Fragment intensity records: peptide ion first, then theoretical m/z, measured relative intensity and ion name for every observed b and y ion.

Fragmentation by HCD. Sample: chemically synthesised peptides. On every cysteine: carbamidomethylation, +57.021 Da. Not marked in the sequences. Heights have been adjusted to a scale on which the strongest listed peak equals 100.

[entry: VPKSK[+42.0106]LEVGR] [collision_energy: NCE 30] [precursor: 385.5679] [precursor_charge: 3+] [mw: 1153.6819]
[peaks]
958.568[10%](y8) 830.473[77%](y7) 743.441[11%](y6) 582.361[2%](b5) 573.336[17%](y5) 528.314[100%](y9(2+)) 479.788[38%](y8(2+)) 460.251[25%](y4) 331.209[25%](y3) 232.140[13%](y2)
175.119[7%](y1)
$$$$

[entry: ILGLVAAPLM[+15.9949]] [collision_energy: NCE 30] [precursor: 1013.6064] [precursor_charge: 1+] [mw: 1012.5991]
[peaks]
638.424[5%](b7) 567.386[6%](b6) 518.264[3%](y5) 496.349[3%](b5) 447.227[28%](y4) 397.281[6%](b4) 376.190[100%](y3) 284.197[13%](b3) 279.137[11%](y2) 227.175[3%](b2)
166.053[15%](y1)
$$$$

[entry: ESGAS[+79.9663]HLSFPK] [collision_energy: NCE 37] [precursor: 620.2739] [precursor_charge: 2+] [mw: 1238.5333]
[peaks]
728.409[6%](y6) 591.350[10%](y5) 478.266[11%](y4) 391.234[10%](y3) 244.166[100%](y2) 147.113[35%](y1)
$$$$

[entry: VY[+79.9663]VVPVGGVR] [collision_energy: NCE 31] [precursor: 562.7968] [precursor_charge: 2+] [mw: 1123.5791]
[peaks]
1025.518[8%](y9) 782.488[24%](y8) 683.420[16%](y7) 584.352[100%](y6) 541.242[12%](b4) 487.299[2%](y5) 442.174[57%](b3) 388.230[4%](y4) 343.105[48%](b2) 292.679[2%](y6(2+))
175.119[2%](y1)
$$$$

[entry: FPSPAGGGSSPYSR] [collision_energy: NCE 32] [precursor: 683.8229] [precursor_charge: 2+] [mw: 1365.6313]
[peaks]
1219.570[4%](y13) 1122.517[56%](y12) 1105.495[2%](b12) 1035.485[73%](y11) 938.433[33%](y10) 867.396[60%](y9) 810.374[17%](y8) 753.353[8%](y7) 696.331[6%](y6) 610.289[30%](y13(2+))
609.299[6%](y5) 561.762[22%](y12(2+)) 557.272[1%](b6) 522.267[11%](y4) 518.246[100%](y11(2+)) 500.250[3%](b5) 469.720[2%](y10(2+)) 429.213[2%](b4) 332.160[25%](b3) 262.151[2%](y2)
245.128[32%](b2) 175.119[5%](y1)
$$$$

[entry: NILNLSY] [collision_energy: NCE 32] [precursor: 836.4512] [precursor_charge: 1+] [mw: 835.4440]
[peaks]
655.377[4%](b6) 568.345[12%](b5) 455.261[34%](b4) 341.218[34%](b3) 269.113[4%](y2) 228.134[100%](b2)
$$$$

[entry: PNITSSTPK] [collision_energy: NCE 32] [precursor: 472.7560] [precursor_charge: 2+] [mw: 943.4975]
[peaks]
847.452[59%](y8) 733.409[44%](y7) 701.346[2%](b7) 620.325[67%](y6) 519.277[29%](y5) 513.267[3%](b5) 432.245[5%](y4) 426.235[5%](b4) 345.213[9%](y3) 325.187[16%](b3)
244.166[67%](y2) 212.103[100%](b2) 147.113[24%](y1)
$$$$

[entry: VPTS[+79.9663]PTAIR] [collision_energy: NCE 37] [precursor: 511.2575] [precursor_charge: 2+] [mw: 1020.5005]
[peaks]
825.387[11%](y7) 724.339[11%](y6) 557.341[100%](y5) 461.723[43%](y8(2+)) 460.288[9%](y4) 359.240[8%](y3) 288.203[7%](y2) 279.174[5%](y5(2+)) 197.128[14%](b2) 175.119[37%](y1)
$$$$

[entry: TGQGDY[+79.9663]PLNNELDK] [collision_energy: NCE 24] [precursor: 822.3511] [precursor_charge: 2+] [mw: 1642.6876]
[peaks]
1497.589[7%](b13) 1382.562[7%](b12) 1357.567[60%](y11) 1300.546[14%](y10) 1269.478[4%](b11) 1185.519[32%](y9) 1140.436[4%](b10) 1026.393[6%](b9) 942.489[100%](y8) 912.350[7%](b8)
771.827[15%](y13(2+)) 743.317[49%](y12(2+)) 732.352[18%](y6) 702.213[35%](b6) 679.287[4%](y11(2+)) 618.309[16%](y5) 504.266[7%](y4) 459.183[14%](b5) 375.224[16%](y3) 344.156[10%](b4)
287.135[24%](b3) 262.140[18%](y2) 159.076[4%](b2) 147.113[8%](y1)
$$$$

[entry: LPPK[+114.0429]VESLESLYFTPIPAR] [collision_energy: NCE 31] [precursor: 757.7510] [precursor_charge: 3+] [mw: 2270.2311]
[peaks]
1470.784[3%](b12) 1307.721[8%](b11) 1293.684[2%](y11) 1194.636[9%](b10) 1164.641[7%](y10) 1107.604[6%](b9) 1079.581[3%](y18(2+)) 1077.609[4%](y9) 1031.054[6%](y17(2+)) 978.562[7%](b8)
964.525[55%](y8) 865.478[7%](b7) 859.954[2%](b14(2+)) 801.462[78%](y7) 778.446[6%](b6) 735.896[3%](b12(2+)) 654.393[56%](y6) 649.403[4%](b5) 647.346[2%](y11(2+)) 597.822[11%](b10(2+))
553.346[100%](y5) 550.335[3%](b4) 489.785[2%](b8(2+)) 456.293[3%](y4) 433.243[2%](b7(2+)) 343.209[23%](y3) 327.700[7%](y6(2+)) 277.176[8%](y5(2+)) 211.144[16%](b2) 175.119[6%](y1)
$$$$

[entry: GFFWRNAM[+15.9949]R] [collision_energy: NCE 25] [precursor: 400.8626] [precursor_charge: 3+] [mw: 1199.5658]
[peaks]
507.234[1%](y4) 498.745[100%](y7(2+)) 425.211[31%](y6(2+)) 332.171[4%](y5(2+)) 205.097[7%](b2) 175.119[3%](y1)
$$$$

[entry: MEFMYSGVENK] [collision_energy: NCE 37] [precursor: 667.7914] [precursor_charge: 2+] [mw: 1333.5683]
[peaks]
1074.492[7%](y9) 927.424[11%](y8) 796.384[26%](y7) 633.320[30%](y6) 546.288[17%](y5) 489.267[5%](y4) 408.159[27%](b3) 390.198[16%](y3) 261.156[32%](y2) 261.090[100%](b2)
147.113[17%](y1)
$$$$

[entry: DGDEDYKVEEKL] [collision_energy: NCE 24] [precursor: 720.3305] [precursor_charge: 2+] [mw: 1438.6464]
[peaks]
1308.559[2%](b11) 1180.464[42%](b10) 1152.578[7%](y9) 1051.422[40%](b9) 1023.536[16%](y8) 922.379[28%](b8) 908.509[25%](y7) 823.310[9%](b7) 745.445[19%](y6) 695.216[20%](b6)
662.817[100%](y11(2+)) 654.783[37%](b11(2+)) 634.306[19%](y10(2+)) 617.350[22%](y5) 576.793[33%](y9(2+)) 532.152[31%](b5) 518.282[25%](y4) 512.271[3%](y8(2+)) 454.758[3%](y7(2+)) 417.125[14%](b4)
389.239[39%](y3) 288.083[34%](b3) 260.197[40%](y2) 173.056[8%](b2) 132.102[4%](y1)
$$$$